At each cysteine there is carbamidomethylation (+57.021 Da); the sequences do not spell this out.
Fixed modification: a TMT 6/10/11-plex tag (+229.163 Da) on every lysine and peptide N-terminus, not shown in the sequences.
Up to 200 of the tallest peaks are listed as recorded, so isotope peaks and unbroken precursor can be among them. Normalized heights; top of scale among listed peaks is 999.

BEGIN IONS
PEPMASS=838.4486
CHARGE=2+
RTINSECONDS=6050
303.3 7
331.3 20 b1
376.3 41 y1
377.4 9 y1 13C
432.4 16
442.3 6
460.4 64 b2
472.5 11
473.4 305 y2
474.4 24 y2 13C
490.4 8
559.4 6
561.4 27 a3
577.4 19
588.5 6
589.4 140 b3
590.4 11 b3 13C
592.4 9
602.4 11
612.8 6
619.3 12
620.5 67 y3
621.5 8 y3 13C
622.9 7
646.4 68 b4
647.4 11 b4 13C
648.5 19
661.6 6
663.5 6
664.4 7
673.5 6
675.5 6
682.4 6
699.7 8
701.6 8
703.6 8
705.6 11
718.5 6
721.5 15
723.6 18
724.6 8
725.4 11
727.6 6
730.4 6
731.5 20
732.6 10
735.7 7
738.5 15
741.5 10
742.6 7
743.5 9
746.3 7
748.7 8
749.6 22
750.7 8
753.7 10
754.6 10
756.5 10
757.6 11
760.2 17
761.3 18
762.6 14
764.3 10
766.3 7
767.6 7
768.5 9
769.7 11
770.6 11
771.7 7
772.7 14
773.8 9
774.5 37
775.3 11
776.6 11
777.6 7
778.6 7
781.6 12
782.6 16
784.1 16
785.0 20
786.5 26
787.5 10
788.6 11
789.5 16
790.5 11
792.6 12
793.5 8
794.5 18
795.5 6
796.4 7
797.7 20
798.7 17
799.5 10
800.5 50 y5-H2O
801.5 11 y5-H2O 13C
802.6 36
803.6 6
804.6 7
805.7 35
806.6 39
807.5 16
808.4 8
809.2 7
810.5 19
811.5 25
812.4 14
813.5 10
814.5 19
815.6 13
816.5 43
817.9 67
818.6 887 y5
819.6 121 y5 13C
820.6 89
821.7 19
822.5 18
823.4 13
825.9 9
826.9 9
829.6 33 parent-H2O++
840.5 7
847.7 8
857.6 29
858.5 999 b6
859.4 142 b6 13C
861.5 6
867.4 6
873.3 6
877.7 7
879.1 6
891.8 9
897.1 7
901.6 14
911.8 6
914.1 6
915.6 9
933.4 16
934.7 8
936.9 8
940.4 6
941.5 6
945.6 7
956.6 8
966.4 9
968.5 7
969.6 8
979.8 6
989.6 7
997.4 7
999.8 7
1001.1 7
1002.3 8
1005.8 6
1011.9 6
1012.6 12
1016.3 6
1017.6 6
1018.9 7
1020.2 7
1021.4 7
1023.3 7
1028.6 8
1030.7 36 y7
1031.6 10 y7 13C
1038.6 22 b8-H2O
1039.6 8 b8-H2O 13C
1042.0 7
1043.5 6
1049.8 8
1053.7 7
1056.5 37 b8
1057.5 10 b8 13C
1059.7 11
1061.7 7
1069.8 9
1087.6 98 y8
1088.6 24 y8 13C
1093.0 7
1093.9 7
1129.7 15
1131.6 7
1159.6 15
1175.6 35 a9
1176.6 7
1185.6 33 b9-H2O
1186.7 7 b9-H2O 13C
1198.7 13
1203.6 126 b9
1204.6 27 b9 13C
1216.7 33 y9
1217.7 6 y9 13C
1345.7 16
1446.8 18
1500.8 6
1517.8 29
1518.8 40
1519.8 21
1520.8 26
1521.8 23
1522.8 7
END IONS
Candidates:
- TEEGPDPTFPK (high, 99%)
Modifications: only the fixed ones; Formula: C70[13C]8H120N14[15N]2O24; Mass error: -2.6 ppm; Matched intensity: 63%; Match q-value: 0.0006; Protein: Collagen, type VI, alpha 2 (Col6a2, D3Z7D5); Organism: Mus musculus; Measured neutral mass: 1674.883 Da; Residues the ladder does not order: P5-D6, P7-T8

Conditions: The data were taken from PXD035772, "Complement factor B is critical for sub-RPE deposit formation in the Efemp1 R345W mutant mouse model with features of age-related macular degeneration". In terms of species, the sample is from Mus musculus. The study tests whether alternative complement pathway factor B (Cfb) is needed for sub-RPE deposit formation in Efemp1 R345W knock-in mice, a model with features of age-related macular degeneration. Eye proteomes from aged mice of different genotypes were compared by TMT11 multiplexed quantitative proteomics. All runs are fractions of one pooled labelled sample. Enzymatic digestion was performed using trypsin. Acquisition details: instrument Orbitrap Fusion Lumos, fragmentation CID. Fragments were measured at unit resolution, so match them within 0.5 m/z.